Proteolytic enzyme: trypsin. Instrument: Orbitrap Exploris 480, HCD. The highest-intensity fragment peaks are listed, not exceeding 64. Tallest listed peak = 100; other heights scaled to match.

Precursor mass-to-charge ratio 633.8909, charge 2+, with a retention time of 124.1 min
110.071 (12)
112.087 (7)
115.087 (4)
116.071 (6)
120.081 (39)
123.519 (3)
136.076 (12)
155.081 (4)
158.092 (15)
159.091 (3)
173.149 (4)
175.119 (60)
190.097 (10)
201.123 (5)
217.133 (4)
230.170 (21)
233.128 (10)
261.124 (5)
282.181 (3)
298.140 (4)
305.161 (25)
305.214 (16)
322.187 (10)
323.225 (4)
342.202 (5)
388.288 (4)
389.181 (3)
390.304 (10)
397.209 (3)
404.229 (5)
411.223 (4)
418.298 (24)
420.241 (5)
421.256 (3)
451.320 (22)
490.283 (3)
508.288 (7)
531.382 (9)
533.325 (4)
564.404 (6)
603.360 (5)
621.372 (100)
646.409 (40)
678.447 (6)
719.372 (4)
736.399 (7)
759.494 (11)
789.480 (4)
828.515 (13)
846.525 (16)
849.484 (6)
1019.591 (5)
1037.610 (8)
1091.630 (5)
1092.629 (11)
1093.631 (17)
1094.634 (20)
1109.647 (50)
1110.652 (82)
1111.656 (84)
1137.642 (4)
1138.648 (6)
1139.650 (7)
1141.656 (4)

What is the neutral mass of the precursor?
In daltons, 1265.767, from (m/z − 1.00728) × 2.

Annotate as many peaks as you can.
112.087: imm(R-NH3), 120.081: imm(F), 158.092: y1-NH3+, 175.119: y1+, 201.123: int(LS), 305.161: y2-NH3+, 305.214: intact tag, 322.187: y2+, 342.202: int(LDL), 390.304: a1+, 404.229: y3-NH3+, 418.298: b1+, 421.256: y3+, 508.288: y4+, 531.382: b2+, 603.360: y5-H2O+, 621.372: y5+, 646.409: b3+, 719.372: y6-NH3+, 736.399: y6+, 759.494: b4+, 828.515: b5-H2O+, 846.525: b5+, 849.484: y7+

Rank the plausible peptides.
1. [TMTpro]-LLDLSVFR (99%)

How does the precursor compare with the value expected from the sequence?
The mass error is +0.3 ppm, as the calculated m/z is 633.8907.

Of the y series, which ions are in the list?
y1, y2, y3, y4, y5, y6 and y7.

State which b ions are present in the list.
b1, b2, b3, b4 and b5.

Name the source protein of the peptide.
Monocarboxylate transporter 4 (SLC16A3, O15427), residues 217 to 224.